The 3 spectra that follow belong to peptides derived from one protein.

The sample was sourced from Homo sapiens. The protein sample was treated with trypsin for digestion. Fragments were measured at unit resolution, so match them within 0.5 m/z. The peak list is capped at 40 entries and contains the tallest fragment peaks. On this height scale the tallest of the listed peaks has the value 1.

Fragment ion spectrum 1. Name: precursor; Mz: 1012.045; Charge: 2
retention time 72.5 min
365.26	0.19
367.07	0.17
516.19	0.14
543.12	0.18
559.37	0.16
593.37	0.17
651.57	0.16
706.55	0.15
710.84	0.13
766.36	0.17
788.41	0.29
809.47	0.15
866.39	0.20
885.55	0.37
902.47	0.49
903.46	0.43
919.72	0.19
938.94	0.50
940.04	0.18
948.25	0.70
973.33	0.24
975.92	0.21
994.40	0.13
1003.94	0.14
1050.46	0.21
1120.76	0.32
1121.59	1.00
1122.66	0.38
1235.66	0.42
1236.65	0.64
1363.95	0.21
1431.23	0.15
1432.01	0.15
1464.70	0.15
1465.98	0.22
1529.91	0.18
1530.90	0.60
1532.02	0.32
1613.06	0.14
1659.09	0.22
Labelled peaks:
365.26  y(3)
593.37  y(5)
706.55  y(6)
902.47  y(8)
973.33  y(9)
1120.76  y(10)
1235.66  y(11)
1363.95  y(12)
1464.70  y(13)
919.72  y(16)++
948.25  y(17)++
559.37  b(5)
788.41  b(7)
1050.46  b(9)
1121.59  b(10)
1529.91  b(14)
1659.09  b(15)
885.55  b(8)-H2O or y(8)-NH3
938.94  b(17)++ or y(17)-H2O++
1003.94  prec-NH3++
1122.66  b(10) iso1
Peptide candidates:
1. KGPEFTKDFAPVIVEAFK, 99%

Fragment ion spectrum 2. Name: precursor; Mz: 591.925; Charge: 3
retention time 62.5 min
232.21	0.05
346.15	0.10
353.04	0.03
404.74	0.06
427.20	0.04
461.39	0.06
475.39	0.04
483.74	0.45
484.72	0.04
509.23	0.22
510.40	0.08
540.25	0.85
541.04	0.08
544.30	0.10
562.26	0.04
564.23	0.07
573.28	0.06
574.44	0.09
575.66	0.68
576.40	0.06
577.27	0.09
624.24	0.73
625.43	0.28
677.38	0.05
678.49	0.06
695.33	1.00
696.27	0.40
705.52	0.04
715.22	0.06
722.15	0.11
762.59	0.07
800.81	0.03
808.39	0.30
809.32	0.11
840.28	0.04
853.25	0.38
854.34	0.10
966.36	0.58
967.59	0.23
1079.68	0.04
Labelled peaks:
232.21  y(2)
346.15  y(3)
509.23  y(4)
624.24  y(5)
695.33  y(6)
808.39  y(7)
404.74  y(7)++
461.39  y(8)++
562.26  b(5)
722.15  b(6)
853.25  b(7)
427.20  b(7)++
966.36  b(8)
483.74  b(8)++
540.25  b(9)++
575.66  b(10)++
677.38  y(6)-H2O
544.30  b(5)-H2O
510.40  y(4) iso1
625.43  y(5) iso1
696.27  y(6) iso1
809.32  y(7) iso1
854.34  b(7) iso1
Peptide candidates:
1. M(+15.99)VEDAC(+57.02)MLLADYNGR, 98%

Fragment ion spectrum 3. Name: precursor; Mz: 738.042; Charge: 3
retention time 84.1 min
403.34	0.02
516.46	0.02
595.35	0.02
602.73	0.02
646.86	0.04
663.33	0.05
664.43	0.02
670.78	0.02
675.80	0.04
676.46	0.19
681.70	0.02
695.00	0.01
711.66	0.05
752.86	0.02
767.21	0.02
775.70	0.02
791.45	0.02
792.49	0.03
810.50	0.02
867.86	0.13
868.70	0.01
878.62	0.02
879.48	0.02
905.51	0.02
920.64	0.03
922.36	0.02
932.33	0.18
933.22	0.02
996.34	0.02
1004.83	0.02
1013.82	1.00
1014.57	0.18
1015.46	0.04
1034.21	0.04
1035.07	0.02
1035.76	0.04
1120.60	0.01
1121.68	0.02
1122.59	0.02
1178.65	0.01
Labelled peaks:
1035.76  y(9)
646.86  y(11)++
867.86  y(15)++
932.33  y(16)++
1013.82  y(17)++
676.46  y(17)+++
920.64  b(8)
Peptide candidates:
1. SVYENDVLEQLKQALYGDK, 99%

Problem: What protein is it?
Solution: Regulation of nuclear pre-mRNA domain-containing protein 1A (RPRD1A, Q96P16).

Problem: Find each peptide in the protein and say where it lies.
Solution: KGPEFTKDFAPVIVEAFK (73-90), SVYENDVLEQLKQALYGDK (115-133), MVEDACMLLADYNGR (215-229).

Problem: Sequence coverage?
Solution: Sequence coverage is 17% (52 of 312 residues).